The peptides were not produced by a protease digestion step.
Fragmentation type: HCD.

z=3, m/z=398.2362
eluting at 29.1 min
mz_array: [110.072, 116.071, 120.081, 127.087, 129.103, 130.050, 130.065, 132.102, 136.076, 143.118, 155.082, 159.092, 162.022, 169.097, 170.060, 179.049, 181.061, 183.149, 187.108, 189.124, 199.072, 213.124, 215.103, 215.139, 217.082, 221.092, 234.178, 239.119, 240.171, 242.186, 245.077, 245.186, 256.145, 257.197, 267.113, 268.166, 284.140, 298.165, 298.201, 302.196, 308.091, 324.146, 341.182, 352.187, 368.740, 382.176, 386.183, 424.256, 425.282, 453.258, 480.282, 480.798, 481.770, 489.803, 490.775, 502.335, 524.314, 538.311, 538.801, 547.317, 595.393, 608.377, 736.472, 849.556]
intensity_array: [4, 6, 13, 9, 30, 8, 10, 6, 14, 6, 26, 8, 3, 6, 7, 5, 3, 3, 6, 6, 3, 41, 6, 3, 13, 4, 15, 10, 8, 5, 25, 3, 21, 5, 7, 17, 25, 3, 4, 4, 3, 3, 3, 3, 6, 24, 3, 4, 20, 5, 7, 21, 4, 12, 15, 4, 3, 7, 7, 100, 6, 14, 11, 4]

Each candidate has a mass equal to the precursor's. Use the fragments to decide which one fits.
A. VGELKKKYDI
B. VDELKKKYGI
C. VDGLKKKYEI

B
Count of matched b and y ions: 2 for A, 12 for B and 4 for C.

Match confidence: very high, 99%
Peak annotations: y1 (132.102), imm(Y) (136.076), a2 (187.108), y2 (189.124), b2 (215.103), y3 (352.187), y6^2 (368.740), y7^2 (425.282), y4 (480.282), y8-H2O^2 (480.798), y8^2 (489.803), y9-H2O^2 (538.311), y9-NH3^2 (538.801), y9^2 (547.317), y5 (608.377), y6 (736.472), y7 (849.556)